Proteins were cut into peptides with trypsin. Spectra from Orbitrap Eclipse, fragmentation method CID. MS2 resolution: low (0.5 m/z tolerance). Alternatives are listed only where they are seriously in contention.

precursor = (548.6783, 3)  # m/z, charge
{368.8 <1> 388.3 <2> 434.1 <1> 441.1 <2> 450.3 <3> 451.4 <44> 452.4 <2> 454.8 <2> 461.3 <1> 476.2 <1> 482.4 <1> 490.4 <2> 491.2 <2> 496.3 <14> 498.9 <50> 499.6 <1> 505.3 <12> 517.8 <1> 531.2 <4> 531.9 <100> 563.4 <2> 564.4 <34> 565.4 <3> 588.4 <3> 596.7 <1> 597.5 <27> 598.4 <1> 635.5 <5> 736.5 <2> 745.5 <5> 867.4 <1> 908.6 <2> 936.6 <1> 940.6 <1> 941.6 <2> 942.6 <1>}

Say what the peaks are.
451.4 y1 | 564.4 y2 | 635.5 y3 | 450.3 y5 2+ | 745.5 b4 | 597.5 b8 2+ | 496.3 b6-H2O 2+ | 531.9 b7-H2O 2+ | 588.4 b8-H2O 2+ | 505.3 a2 or b6 2+ | 452.4 y1 isotope | 565.4 y2 isotope

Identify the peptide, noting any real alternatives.
(tmtpro)-LDLVYTALK(tmtpro), secure, 99%

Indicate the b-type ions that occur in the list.
b4 and b8.